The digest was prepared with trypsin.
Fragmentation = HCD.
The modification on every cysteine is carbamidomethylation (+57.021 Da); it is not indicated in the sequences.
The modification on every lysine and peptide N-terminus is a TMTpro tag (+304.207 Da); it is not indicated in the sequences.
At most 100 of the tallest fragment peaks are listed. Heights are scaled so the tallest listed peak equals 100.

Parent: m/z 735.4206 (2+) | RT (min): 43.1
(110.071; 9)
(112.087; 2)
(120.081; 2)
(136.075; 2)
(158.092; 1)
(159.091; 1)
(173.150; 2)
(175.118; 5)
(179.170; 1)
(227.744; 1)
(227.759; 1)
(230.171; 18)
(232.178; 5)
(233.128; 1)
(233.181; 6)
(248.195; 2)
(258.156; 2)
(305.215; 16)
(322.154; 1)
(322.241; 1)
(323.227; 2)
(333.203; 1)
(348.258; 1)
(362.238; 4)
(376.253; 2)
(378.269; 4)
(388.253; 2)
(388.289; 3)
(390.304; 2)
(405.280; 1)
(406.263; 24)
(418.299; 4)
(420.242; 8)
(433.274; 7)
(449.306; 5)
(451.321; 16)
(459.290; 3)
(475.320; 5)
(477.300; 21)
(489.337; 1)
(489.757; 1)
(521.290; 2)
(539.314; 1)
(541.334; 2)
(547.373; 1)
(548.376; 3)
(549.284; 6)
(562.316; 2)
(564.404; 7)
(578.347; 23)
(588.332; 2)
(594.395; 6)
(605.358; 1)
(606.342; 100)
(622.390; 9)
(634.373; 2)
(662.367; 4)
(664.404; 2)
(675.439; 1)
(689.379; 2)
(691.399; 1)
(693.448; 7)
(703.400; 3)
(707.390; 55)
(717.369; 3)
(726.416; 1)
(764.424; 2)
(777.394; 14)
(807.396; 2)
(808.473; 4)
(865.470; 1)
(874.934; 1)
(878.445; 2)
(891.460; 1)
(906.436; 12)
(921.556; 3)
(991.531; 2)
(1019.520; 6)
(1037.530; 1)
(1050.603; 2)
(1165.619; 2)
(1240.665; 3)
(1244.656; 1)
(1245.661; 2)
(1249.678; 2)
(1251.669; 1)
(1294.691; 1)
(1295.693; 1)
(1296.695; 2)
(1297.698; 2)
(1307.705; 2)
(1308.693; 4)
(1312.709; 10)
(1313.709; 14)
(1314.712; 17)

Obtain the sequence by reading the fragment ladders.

The precursor ion at m/z 735.4206 carries charge 2+, so its neutral mass is 1468.827 Da.

y ions in order from the C-terminus, measured from water plus a proton (19.018):
y1 451.321: +432.303 = K(+304.21)
y2 564.404: +113.083 = L/I
y3 693.448: +129.044 = E
y4 808.473: +115.025 = D
y5 921.556: +113.083 = L/I
y6 1050.603: +129.047 = E
MH+ exceeds the last y ion by 419.23, corresponding to D with the terminal +304.21

b series, N-terminal residue first, counted from a proton (1.007):
b1 420.242: +419.235 = D with the terminal +304.21
b2 549.284: +129.042 = E
b3 662.367: +113.083 = L/I
b4 777.394: +115.027 = D
b5 906.436: +129.042 = E
b6 1019.520: +113.084 = L/I
From the last b ion to the whole peptide (MH+, less water): 432.30 = K(+304.21)

The peptide DELDELK is the match, with a theoretical mass of 1468.827 Da. The mass differences alone cannot distinguish L from I.

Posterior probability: 0.99
Ion assignments: 305.215 [whole tag]; 420.242 [b1]; 451.321 [y1]; 521.290 [a2]; 547.373 [y2-NH3]; 549.284 [b2]; 564.404 [y2]; 634.373 [a3]; 662.367 [b3]; 675.439 [y3-H2O]; 693.448 [y3]; 726.416 [p-H2O++]; 777.394 [b4]; 808.473 [y4]; 878.445 [a5]; 906.436 [b5]; 921.556 [y5]; 991.531 [a6]; 1019.520 [b6]; 1050.603 [y6]